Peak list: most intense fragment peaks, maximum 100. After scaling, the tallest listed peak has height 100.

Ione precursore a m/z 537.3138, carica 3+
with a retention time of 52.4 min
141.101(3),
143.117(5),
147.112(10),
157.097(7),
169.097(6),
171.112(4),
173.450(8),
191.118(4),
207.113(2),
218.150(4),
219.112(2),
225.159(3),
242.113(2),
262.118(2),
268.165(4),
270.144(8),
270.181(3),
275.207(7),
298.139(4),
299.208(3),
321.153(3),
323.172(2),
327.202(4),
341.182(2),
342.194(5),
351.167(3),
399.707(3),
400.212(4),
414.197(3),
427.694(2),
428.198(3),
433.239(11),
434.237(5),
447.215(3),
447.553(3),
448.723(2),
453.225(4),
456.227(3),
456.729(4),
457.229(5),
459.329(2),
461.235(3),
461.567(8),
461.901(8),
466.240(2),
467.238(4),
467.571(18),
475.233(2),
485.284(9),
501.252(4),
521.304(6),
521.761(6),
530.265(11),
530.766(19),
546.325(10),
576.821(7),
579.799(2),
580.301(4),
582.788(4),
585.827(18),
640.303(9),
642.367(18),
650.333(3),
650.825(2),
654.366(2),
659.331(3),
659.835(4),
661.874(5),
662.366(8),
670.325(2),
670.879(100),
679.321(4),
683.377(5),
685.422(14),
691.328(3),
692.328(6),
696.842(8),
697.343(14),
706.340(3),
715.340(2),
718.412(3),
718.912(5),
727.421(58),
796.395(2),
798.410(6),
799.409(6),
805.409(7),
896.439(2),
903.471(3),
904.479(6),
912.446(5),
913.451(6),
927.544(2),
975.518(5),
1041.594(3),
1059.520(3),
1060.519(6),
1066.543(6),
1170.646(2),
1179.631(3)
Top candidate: GVIGIENNKPEAIKK, firm
Cleavages seen: 10 of 14
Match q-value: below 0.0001
Organism: Enterocloster citroniae
Precursor neutral mass: 1608.920 Da
Order not shown by the fragments: G1-V2, N8-K9, P10-E11, A12-I13
Matched peaks:
147.11 → y_1
275.21 → y_2
459.33 → y_4
685.42 → y_6
1041.59 → y_9
521.30 → y_9^2+
1170.65 → y_10
585.83 → y_10^2+
642.37 → y_11^2+
670.88 → y_12^2+
727.42 → y_13^2+
485.28 → y_13^3+
157.10 → b_2
270.18 → b_3
327.20 → b_4
683.38 → b_7
576.82 → y_10-18^2+
661.87 → y_12-18^2+
662.37 → y_12-17^2+
718.41 → y_13-18^2+
718.91 → y_13-17^2+
299.21 → a_4
143.12 → internal IG-28
171.11 → internal IG
298.14 → internal PEA
414.20 → internal GIEN

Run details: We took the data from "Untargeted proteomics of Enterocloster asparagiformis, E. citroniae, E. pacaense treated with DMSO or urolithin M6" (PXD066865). Recorded for this sample: material: cell lysate; treatment: vehicle (DMSO); time: 4 h. The protein sample was treated with trypsin for digestion. The spectra were recorded on Orbitrap Fusion.